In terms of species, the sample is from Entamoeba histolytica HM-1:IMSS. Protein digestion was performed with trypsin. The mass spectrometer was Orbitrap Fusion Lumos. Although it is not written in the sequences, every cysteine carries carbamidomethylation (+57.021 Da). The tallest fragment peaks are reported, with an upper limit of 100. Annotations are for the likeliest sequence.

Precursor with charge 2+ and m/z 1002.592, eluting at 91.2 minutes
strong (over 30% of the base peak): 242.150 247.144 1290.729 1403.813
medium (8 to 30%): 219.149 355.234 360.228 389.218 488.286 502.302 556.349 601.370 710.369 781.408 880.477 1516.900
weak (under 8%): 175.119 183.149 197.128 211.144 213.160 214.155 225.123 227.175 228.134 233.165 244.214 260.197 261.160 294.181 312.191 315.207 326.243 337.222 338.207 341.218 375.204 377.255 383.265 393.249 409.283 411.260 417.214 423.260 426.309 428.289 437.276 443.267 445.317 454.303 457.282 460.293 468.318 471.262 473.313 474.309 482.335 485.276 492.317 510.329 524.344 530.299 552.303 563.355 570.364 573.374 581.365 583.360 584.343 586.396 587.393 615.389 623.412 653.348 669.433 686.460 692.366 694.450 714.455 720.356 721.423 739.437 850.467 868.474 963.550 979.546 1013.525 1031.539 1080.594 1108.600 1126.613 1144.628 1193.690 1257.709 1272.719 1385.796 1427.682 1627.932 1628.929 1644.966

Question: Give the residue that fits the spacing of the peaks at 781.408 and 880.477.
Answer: It works out to 99.069, which fits valine (V) (residue mass 99.068).

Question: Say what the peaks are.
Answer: [(183.15, "int(LP-CO)"), (211.14, "int(LP)"), (214.16, "int(LQ-CO)"), (219.15, "a2"), (227.18, "int(IL)"), (228.13, "int(VAG)"), (233.17, "int(FL-CO)"), (242.15, "int(LQ)"), (247.14, "b2"), (260.20, "y2"), (261.16, "int(FL)"), (294.18, "int(PLT-H2O)"), (312.19, "int(PLT)"), (355.23, "int(LQI)"), (360.23, "b3"), (389.22, "int(FLQ)"), (411.26, "int(PLTV)"), (423.26, "y3"), (460.29, "a4"), (468.32, "int(LQIL)"), (471.26, "b4-NH3"), (488.29, "b4"), (502.30, "int(FLQI)"), (510.33, "int(PLTVV)"), (552.30, "y4"), (573.37, "a5"), (581.37, "int(PLTVVA)"), (583.36, "b5-H2O"), (584.34, "b5-NH3"), (601.37, "b5"), (653.35, "y5"), (686.46, "a6"), (692.37, "y6-H2O"), (710.37, "y6"), (714.46, "b6"), (781.41, "y7"), (880.48, "y8"), (979.55, "y9"), (1080.59, "y10"), (1272.72, "y12-H2O"), (1290.73, "y12"), (1385.80, "y13-H2O"), (1403.81, "y13"), (1516.90, "y14"), (1627.93, "y15-NH3"), (1628.93, "y15-NH3 13C"), (1644.97, "y15")]

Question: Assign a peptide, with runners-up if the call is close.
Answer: VFLQILPLTVVAGTEYLK (0.99)

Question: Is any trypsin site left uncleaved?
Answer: No site was missed.

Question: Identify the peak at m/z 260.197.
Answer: m/z 260.197 represents y2, namely the last 2 residues (LK), charge 1+.

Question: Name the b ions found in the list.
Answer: b2, b3, b4, b5 and b6.

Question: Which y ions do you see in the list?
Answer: y2, y3, y4, y5, y6, y7, y8, y9, y10, y12, y13, y14 and y15.